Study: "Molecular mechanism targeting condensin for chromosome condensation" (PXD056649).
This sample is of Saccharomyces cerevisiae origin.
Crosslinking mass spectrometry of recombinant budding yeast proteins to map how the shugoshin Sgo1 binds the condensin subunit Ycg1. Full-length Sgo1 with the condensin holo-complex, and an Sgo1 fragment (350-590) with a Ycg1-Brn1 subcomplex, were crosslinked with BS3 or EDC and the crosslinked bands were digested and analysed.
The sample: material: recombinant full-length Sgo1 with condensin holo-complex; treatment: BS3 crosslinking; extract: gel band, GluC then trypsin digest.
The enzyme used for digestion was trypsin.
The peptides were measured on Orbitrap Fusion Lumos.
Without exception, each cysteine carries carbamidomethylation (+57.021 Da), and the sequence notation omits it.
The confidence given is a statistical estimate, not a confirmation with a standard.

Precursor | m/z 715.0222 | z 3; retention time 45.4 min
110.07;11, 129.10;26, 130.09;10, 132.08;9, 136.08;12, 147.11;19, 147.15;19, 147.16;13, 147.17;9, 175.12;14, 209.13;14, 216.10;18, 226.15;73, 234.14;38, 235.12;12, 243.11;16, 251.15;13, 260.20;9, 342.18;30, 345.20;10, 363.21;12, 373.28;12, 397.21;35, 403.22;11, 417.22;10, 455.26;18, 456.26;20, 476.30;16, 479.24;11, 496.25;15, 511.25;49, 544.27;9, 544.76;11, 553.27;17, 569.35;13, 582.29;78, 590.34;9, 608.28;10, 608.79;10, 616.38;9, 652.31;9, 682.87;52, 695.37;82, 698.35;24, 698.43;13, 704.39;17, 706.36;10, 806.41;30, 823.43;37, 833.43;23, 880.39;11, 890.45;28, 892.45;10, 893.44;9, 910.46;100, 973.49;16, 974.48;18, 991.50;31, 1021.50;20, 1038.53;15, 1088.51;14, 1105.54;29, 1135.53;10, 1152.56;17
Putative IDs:
1. KPHLNNEGTNQSQLANYSK | high
Modifications: none; Calculated monoisotopic mass: 2142.0454 Da; Precursor mass error: -0.3 ppm; Cleavages seen: 17 of 18; From protein: Probable serine/threonine-protein kinase RTK1 (RTK1, Q12100); Protein positions: 334-352; Species: Saccharomyces cerevisiae; Observed mass: 2142.045 Da; Order not shown by the fragments: K1-P2
Ion assignments: y1 at 147.11, y2 at 234.14, y3 at 397.21, y4 at 511.25, y5 at 582.29, y6 at 695.37, y7 at 823.43, y8 at 910.46, y9 at 1038.53, y10 at 1152.56, b2 at 226.15, b3 at 363.21, b4 at 476.30, b5 at 590.34, b6 at 704.39, b7 at 833.43, b7^2 at 417.22, b8 at 890.45, b9 at 991.50, b9^2 at 496.25, b10 at 1105.54, b10^2 at 553.27, y1-H2O at 129.10, y1-NH3 at 130.09, y7-NH3 at 806.41, y7-H2O^2 at 403.22, y8-H2O at 892.45, y8-NH3 at 893.44, y9-NH3 at 1021.50, y10-NH3 at 1135.53, b2-NH3 at 209.13, b3-H2O at 345.20, b9-H2O at 973.49, b10-NH3 at 1088.51, b10-H2O^2 at 544.27, b10-NH3^2 at 544.76, b11-NH3^2 at 608.79, b12-NH3^2 at 652.31, int(TN) at 216.10, int(PH) at 235.12, int(NQ) at 243.11, int(HL) at 251.15, int(LNN) at 342.18, int(HLNN) at 479.24, immonium H at 110.07, immonium Y at 136.08, b9-H2O+i at 974.48